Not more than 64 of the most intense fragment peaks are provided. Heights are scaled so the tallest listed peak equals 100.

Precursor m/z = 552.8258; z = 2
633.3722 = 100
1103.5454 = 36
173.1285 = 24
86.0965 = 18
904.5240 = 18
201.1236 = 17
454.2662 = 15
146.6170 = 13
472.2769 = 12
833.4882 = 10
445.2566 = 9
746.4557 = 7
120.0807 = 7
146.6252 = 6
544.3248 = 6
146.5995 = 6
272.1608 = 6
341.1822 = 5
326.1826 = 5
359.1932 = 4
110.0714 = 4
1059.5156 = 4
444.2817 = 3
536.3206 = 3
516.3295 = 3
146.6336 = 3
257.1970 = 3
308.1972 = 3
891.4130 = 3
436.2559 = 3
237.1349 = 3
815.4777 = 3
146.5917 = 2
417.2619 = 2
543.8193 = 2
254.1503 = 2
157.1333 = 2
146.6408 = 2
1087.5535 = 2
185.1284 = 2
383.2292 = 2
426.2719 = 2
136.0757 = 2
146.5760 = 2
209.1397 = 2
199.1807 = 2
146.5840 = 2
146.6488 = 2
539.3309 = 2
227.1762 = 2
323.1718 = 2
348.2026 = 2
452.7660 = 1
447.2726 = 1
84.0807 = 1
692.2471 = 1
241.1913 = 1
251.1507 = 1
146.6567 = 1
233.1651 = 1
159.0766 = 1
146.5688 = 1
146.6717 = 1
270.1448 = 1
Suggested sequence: SLASLPPLHVA
Assignment confidence: almost certain
Mods: none
Chemical formula: C51H85N13O14
Theoretical neutral mass: 1103.6339 Da
Matched intensity: 70%
Bonds covered: 6 of 10
Protein: Dynactin subunit 1 (DCTN1, Q14203)
Species: Homo sapiens
Order taken from the database: S1-L2, P7-L8, H9-A11
Ion assignments: 86.0965 -> imm. L/I, 110.0714 -> imm. H, 157.1333 -> internal-LA-28, 159.0766 -> internal-AS, 173.1285 -> a2, 185.1284 -> internal-LA, 201.1236 -> b2, 209.1397 -> internal-HV-28, 237.1349 -> internal-HV, 251.1507 -> internal-LH, 254.1503 -> b3-18, 272.1608 -> b3, 308.1972 -> internal-LPP, 326.1826 -> y3, 341.1822 -> b4-18, 348.2026 -> internal-PLH, 359.1932 -> b4, 444.2817 -> a5, 445.2566 -> internal-PPLH, 447.2726 -> internal-PLHV, 452.7660 -> y9^2, 454.2662 -> b5-18, 472.2769 -> b5, 536.3206 -> y5, 543.8193 -> precursor-18^2, 544.3248 -> internal-PPLHV, 633.3722 -> y6, 746.4557 -> y7, 815.4777 -> y8-18, 833.4882 -> y8, 904.5240 -> y9

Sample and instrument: The specimen is from Homo sapiens. Sample conditions: run type: fraction series; strain: SK-N-MC expressing HLA-A*02:01; material: cells; health: Ewing sarcoma; treatment: untreated; extract: HLA class I peptides (bb7.2 immunoprecipitation); fraction: 4. The experiment did not involve protease digestion of the sample. Acquisition instrument: Orbitrap Fusion.